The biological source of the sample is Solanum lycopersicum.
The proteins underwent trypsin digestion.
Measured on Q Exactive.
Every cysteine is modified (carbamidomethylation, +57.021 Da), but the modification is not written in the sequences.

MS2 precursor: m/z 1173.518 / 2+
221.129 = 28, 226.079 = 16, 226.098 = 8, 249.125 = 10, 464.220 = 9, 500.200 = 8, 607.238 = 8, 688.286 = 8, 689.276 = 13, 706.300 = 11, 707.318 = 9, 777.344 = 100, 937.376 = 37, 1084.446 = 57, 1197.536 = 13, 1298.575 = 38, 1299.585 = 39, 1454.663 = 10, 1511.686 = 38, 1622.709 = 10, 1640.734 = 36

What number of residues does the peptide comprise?
The peptide has 21 residues.

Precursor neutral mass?
The expression (m/z − 1.00728) × 2 evaluates to 2345.021 Da.

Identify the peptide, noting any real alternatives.
TFEDNVEGGVTIFCPTDDAMK - 99%

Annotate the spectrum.
a2 221.129, b2 249.125, y4 464.220, internal-PTDDA 500.200, b5 607.238, b6-NH3 689.276, b6 706.300, y7 777.344, y8 937.376, y9 1084.446, y10 1197.536, y11 1298.575, y11 iso1 1299.585, y13 1454.663, y14 1511.686, y15-H2O 1622.709, y15 1640.734

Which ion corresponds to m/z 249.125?
mz=249.125; ion=b2; description=the first 2 residues (TF), charge 1+